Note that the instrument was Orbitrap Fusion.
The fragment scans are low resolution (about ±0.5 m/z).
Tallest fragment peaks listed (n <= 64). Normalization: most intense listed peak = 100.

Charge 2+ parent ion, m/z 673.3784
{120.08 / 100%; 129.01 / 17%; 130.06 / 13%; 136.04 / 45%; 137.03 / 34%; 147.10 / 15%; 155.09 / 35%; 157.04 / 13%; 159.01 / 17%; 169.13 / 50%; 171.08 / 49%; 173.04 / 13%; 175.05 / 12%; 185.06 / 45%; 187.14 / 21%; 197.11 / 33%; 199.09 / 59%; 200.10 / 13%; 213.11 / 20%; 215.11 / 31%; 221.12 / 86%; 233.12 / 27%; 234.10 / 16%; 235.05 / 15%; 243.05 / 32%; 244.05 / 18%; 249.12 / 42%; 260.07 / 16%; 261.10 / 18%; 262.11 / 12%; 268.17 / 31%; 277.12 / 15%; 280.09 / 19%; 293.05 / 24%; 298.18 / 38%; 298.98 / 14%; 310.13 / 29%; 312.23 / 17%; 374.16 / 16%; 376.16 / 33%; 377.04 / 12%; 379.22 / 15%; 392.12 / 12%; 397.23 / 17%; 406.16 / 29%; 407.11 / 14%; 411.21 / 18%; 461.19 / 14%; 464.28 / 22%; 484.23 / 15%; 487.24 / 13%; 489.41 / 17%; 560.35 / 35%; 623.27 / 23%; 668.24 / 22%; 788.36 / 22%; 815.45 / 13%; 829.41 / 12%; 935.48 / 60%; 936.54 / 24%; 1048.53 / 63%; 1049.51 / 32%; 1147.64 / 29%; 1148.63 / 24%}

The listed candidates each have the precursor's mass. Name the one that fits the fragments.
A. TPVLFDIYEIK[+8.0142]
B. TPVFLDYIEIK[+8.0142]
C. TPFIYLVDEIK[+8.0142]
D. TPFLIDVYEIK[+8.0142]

A

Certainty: 99%
Peak labels: imm(F) = 120.08 | y8 = 1048.53 | y7 = 935.48 | b2 = 199.09 | a2 = 171.08 | imm(Y) = 136.04 | b3 = 298.18 | y4 = 560.35 | y1 = 155.09 | y8 isotope = 1049.51 | y2 = 268.17 | y9 = 1147.64 | y9 isotope = 1148.63 | y7 isotope = 936.54 | y6 = 788.36 | b3-H2O = 280.09 | b4 = 411.21 | y3 = 397.23 | y3-H2O = 379.22